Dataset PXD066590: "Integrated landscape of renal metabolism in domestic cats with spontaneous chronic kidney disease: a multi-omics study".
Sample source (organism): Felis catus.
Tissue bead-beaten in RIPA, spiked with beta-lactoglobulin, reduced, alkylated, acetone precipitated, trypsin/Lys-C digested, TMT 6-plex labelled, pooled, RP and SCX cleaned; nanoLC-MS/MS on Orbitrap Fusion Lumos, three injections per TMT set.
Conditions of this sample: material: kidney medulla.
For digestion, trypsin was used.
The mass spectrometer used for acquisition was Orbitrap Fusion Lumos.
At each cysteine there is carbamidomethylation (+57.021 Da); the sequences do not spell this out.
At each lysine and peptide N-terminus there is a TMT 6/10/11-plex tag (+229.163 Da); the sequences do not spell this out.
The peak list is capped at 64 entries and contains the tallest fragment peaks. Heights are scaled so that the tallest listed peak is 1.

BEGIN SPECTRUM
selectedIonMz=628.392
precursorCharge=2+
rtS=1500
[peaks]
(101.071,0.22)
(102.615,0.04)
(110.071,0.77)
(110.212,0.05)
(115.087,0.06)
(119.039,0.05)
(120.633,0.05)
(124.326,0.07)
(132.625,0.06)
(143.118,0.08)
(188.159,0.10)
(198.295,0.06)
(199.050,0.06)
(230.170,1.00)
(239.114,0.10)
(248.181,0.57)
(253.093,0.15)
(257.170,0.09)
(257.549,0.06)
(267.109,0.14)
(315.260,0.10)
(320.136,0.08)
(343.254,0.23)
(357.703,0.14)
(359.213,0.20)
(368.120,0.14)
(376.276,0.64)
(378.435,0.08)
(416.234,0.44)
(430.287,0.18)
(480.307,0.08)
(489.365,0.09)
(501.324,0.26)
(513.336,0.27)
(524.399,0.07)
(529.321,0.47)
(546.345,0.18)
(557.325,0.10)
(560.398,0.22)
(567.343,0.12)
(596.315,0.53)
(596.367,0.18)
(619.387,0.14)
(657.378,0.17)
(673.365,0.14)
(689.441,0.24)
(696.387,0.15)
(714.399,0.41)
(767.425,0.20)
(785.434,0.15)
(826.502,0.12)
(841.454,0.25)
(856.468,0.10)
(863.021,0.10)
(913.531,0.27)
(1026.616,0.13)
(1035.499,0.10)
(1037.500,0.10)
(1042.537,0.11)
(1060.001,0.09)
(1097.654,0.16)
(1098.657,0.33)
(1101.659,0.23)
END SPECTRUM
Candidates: {"LSHEALK": 0.99}
Formula: C51[13C]8H100N12[15N]2O15
Calculated monoisotopic mass: 1254.7702 Da
Share of listed intensity explained: 36%
Bonds covered: 6 of 6
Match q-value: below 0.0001
Measured neutral mass: 1254.769 Da
Order not fixed by the main ion series: none
Marked peaks: 230.170 tag ion; 110.071 immonium H; 376.276 y1; 913.531 y6; 689.441 y4; 343.254 b1; 560.398 y3; 767.425 b5; 430.287 b2; 696.387 b4; 619.387 parent-H2O(2+); 567.343 b3; 826.502 y5; 315.260 a1; 489.365 y2